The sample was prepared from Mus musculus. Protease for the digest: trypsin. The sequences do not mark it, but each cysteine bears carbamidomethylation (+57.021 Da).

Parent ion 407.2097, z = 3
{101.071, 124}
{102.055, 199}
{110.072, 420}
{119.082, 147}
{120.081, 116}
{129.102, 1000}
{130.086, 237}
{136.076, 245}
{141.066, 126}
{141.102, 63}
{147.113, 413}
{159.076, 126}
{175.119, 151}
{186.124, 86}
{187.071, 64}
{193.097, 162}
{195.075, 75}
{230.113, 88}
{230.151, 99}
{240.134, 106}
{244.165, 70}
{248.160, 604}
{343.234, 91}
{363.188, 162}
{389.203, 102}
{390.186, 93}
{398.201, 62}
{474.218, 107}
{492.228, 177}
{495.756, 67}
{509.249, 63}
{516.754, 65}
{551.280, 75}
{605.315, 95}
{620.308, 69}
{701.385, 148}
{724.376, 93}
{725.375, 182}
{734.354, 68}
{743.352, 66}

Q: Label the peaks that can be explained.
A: 101.071 [imm. Q]; 102.055 [imm. E]; 129.102 [y1-18]; 130.086 [y1-17]; 147.113 [y1]; 230.113 [b2]; 230.151 [y2-18]; 248.160 [y2]; 363.188 [y3]; 474.218 [y4-18]; 492.228 [y4]; 495.756 [y8^2]; 551.280 [y9-17^2]; 605.315 [y5]; 734.354 [y6]

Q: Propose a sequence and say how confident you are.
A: TQKQELEDTK
Confidence: high, 99%

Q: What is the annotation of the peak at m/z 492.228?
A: m/z 492.228 is labelled y4, which refers to the last 4 residues (EDTK), charge 1+.